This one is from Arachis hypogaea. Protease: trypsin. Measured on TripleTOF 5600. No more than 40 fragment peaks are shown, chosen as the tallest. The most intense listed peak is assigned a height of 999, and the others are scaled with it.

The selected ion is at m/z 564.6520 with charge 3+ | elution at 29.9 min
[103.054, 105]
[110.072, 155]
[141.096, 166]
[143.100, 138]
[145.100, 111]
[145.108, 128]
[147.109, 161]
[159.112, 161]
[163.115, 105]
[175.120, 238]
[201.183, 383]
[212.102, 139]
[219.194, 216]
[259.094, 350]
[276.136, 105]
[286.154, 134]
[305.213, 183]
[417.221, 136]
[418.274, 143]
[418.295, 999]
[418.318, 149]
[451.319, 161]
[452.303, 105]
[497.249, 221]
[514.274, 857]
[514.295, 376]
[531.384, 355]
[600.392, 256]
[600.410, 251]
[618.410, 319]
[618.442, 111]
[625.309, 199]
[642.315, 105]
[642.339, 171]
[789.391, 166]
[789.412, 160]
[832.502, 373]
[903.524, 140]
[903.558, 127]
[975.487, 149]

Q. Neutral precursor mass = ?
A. 1690.934 Da, the result of (m/z minus 1.00728) times 3.

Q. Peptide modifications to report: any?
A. Yes, the peptide has an iTRAQ 8-plex tag on the N-terminus.

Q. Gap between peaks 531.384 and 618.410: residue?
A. The separation is 87.026, consistent with serine (S) at residue mass 87.032.

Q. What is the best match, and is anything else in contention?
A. [+304.2054]-LLSVDAFQPNQR
Posterior probability: 99%

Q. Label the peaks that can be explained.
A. y1+ 175.120 | int PN 212.102 | int FQ 276.136 | y2-NH3+ 286.154 | whole tag 305.213 | y3+ 417.221 | b1+ 418.295 | y4-NH3+ 497.249 | y4+ 514.274 | b2+ 531.384 | b3-H2O+ 600.410 | b3+ 618.410 | y5-NH3+ 625.309 | y5+ 642.339 | y6+ 789.391 | b5+ 832.502 | b6+ 903.558

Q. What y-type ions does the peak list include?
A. y1, y3, y4, y5 and y6.

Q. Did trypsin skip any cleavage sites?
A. The peptide contains none.

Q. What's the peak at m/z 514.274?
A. m/z 514.274 represents y4+, namely the last 4 residues (PNQR), charge 1+.

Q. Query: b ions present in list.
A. b1, b2, b3, b5 and b6.